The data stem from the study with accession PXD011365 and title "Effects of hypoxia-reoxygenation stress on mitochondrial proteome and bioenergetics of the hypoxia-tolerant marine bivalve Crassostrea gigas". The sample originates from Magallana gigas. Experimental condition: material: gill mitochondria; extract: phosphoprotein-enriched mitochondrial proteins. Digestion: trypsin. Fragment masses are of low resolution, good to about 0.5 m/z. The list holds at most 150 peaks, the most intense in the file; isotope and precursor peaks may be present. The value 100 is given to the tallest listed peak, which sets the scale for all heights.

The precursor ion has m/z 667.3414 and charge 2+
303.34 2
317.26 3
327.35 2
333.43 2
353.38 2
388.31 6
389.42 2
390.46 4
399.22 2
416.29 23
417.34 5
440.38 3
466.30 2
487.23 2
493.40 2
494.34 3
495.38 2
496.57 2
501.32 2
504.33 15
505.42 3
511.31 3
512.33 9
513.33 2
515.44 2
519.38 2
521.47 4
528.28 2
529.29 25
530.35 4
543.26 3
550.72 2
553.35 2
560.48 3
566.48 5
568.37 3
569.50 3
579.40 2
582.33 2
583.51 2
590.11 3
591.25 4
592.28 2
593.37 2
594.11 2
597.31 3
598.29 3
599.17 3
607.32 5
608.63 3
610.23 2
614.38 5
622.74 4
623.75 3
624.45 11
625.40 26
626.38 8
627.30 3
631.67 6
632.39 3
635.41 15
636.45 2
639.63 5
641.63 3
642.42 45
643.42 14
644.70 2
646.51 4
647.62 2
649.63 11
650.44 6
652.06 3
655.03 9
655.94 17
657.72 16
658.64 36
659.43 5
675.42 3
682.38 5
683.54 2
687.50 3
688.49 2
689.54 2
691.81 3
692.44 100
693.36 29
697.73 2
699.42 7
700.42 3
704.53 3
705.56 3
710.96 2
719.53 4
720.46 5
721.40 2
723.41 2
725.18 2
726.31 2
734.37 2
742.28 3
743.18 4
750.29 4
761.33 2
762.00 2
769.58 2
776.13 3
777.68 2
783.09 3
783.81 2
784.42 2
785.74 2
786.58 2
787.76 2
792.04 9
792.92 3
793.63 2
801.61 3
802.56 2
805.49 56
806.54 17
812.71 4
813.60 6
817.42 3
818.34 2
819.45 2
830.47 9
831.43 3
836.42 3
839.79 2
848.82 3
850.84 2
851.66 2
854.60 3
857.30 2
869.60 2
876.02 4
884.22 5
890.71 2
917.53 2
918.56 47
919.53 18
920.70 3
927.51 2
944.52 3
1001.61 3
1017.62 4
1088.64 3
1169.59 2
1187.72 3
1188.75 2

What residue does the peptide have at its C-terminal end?
Residue: lysine (K).

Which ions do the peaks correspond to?
504.33 -> y5, 635.41 -> y6 +M, 692.44 -> y7 +G, 805.49 -> y8 +L, 918.56 -> y9 +L, 1017.62 -> y10 +V, 317.26 -> b3 +SDN, 416.29 -> b4 +V, 529.29 -> b5 +L, 642.42 -> b6 +L, 699.42 -> b7 +G, 830.47 -> b8 +M, 944.52 -> b9 +N, 1001.61 -> b10 +G, 1088.64 -> b11 +S, 1187.72 -> b12 +V, 675.42 -> y7-17, 399.22 -> b4-17, 511.31 -> b5-18, 512.33 -> b5-17, 625.40 -> b6-17, 682.38 -> b7-17, 927.51 -> b9-17, 1169.59 -> b12-18, 501.32 -> a5, 658.64 -> parent-18(2+), 417.34 -> b4 M+1, 505.42 -> y5 M+1, 513.33 -> b5-17 M+1, 530.35 -> b5 M+1, 626.38 -> b6-17 M+1, 636.45 -> y6 M+1, 643.42 -> b6 M+1, 683.54 -> b7-17 M+1, 693.36 -> y7 M+1, 700.42 -> b7 M+1, 806.54 -> y8 M+1, 831.43 -> b8 M+1, 919.53 -> y9 M+1, 1188.75 -> b12 M+1

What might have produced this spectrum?
- SDNVLLGMNGSVK [99%]

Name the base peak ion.
m/z: 692.44 | Ion: y7 | Description: the last 7 residues (GMNGSVK), charge 1+

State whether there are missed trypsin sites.
There are none.

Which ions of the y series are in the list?
y5, y6, y7, y8, y9 and y10.